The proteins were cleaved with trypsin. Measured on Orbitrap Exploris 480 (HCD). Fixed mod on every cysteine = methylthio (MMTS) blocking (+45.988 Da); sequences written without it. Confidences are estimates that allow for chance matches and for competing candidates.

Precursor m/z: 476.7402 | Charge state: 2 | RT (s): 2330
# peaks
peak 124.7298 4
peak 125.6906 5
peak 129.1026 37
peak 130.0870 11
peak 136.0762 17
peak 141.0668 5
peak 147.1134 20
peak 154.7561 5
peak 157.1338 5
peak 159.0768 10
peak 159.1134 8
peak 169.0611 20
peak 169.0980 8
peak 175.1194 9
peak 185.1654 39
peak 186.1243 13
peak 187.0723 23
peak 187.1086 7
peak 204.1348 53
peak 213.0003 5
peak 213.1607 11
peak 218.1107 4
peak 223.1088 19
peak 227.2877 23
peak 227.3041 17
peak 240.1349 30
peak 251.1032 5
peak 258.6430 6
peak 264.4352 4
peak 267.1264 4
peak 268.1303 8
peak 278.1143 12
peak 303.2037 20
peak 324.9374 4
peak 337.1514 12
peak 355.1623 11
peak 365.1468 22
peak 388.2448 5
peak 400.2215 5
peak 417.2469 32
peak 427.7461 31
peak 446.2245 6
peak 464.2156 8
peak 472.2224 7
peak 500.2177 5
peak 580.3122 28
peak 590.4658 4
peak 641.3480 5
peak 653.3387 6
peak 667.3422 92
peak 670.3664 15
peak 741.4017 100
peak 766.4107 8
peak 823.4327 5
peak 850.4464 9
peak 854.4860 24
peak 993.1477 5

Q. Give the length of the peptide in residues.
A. The peptide has 9 residues.

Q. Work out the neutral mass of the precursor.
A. By the relation M = (m/z − 1.00728) × 2, M is 951.466 Da.

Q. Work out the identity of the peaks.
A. 147.11 is y1 +K, 204.13 is y2 +G, 303.20 is y3 +V, 417.25 is y4 +N, 580.31 is y5 +Y, 667.34 is y6 +S, 766.41 is y7 +V, 823.43 is y8 +G, 187.07 is b2 +EG, 129.10 is y1-H2O, 130.09 is y1-NH3, 186.12 is y2-H2O, 187.11 is y2-NH3, 400.22 is y4-NH3, 169.06 is b2-H2O, 268.13 is b3-H2O, 355.16 is b4-H2O, 159.08 is a2, 223.11 is int. SY-CO, 251.10 is int. SY, 278.11 is int. YN, 365.15 is int. SYN, 464.22 is int. VSYN, 136.08 is imm. Y

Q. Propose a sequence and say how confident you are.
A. EGVSYNVGK, very high